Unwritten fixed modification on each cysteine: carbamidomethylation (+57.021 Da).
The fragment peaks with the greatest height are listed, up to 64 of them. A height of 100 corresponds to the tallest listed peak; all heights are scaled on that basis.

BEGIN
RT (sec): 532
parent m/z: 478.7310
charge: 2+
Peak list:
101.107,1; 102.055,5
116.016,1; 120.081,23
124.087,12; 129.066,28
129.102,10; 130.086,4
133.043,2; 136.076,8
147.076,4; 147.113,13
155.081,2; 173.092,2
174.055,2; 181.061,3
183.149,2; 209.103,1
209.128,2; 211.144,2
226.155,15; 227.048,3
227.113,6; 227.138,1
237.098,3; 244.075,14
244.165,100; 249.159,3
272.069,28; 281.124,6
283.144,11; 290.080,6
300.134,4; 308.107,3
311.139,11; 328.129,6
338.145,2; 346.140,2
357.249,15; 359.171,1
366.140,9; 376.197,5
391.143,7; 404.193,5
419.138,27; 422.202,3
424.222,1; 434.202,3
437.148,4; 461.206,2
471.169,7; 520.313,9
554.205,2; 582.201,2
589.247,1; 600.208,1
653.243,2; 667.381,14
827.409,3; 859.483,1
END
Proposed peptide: ECFYIPK [very strong]
Modifications: only the fixed ones; Molecular formula: C45H65N9O12S; Precursor mass error: +0.1 ppm; Share of listed intensity explained: 69%; Measured neutral mass: 955.447 Da; Order not shown by the fragments: none
Marked peaks: {"immonium K": 101.107, "a1+": 102.055, "immonium F": 120.081, "y1-H2O+": 129.102, "y1-NH3+": 130.086, "immonium C(cam)": 133.043, "immonium Y": 136.076, "y1+": 147.113, "IP-CO internal": 183.149, "IP internal": 211.144, "y2-H2O+": 226.155, "y2-NH3+": 227.138, "y2+": 244.165, "b2-H2O+": 272.069, "FY-CO internal": 283.144, "b2+": 290.080, "CF internal": 308.107, "FY internal": 311.139, "y3+": 357.249, "b3-H2O+": 419.138, "FYI internal": 424.222, "b3+": 437.148, "CFY internal": 471.169, "y4+": 520.313, "b4-H2O+": 582.201, "b4+": 600.208, "y5+": 667.381, "y6+": 827.409}

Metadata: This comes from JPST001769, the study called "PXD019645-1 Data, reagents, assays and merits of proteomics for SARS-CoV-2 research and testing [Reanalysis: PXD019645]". The sample was digested using trypsin. Which instrument? Orbitrap Fusion Lumos.